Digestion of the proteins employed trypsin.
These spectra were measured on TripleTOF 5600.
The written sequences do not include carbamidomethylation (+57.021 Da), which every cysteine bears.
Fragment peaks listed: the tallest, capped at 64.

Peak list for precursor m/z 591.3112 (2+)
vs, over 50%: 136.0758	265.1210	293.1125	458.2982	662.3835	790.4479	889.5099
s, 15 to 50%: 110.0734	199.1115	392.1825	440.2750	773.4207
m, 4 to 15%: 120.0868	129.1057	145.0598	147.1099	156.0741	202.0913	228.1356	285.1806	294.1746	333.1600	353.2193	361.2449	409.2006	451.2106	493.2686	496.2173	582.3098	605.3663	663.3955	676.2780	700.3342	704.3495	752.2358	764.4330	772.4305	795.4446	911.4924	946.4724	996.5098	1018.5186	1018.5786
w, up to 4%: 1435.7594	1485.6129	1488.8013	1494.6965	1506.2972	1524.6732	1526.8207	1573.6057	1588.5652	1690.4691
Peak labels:
m/z 458.2982: y4
m/z 293.1125: b2
m/z 889.5099: y8
m/z 265.1210: a2
m/z 662.3835: y6
m/z 136.0758: imm(Y)
m/z 790.4479: y7
m/z 773.4207: y7-NH3
m/z 392.1825: b3
m/z 772.4305: y7-H2O
m/z 361.2449: y3
m/z 228.1356: internal-VQ
m/z 605.3663: y5
m/z 147.1099: y1
m/z 582.3098: prec-H2O^2
Likeliest peptide: YEVQGFPTLK, high, 99%
Modifications: none
Elemental formula: C56H84N12O16
Calculated mass: 1180.6128 Da
Bond coverage: 7 of 9
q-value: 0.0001
Precursor neutral mass: 1180.608 Da
Residues whose order the peaks leave open: Y1-E2, T8-L9